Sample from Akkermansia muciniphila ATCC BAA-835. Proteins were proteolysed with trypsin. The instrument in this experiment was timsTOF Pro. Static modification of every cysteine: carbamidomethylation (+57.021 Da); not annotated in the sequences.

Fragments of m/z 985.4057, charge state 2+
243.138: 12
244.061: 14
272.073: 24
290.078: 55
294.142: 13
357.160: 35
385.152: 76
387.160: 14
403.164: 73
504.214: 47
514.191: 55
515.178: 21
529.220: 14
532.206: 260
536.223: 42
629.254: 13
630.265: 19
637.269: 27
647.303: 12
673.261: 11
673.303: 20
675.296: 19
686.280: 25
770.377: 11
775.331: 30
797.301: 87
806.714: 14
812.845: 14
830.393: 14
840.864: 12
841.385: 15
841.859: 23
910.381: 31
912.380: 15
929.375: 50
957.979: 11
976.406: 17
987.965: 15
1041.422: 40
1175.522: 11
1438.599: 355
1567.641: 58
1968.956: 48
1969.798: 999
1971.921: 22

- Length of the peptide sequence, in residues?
  Peptide length = 16 residues.

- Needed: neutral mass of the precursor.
  Result 1968.797 Da; calc: (m/z − 1.00728) × 2.

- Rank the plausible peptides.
  ECLEPGGWMLCTSNCR (near certain)

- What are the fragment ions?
  536.223 y4, 637.269 y5, 797.301 y6, 910.381 y7, 1041.422 y8, 1438.599 y12, 1567.641 y13, 840.864 y14^2, 290.078 b2, 403.164 b3, 532.206 b4, 629.254 b5, 686.280 b6, 929.375 b8, 272.073 b2-H2O, 385.152 b3-H2O, 514.191 b4-H2O, 976.406 p-H2O^2, 1969.798 p, 529.220 internal PGGWM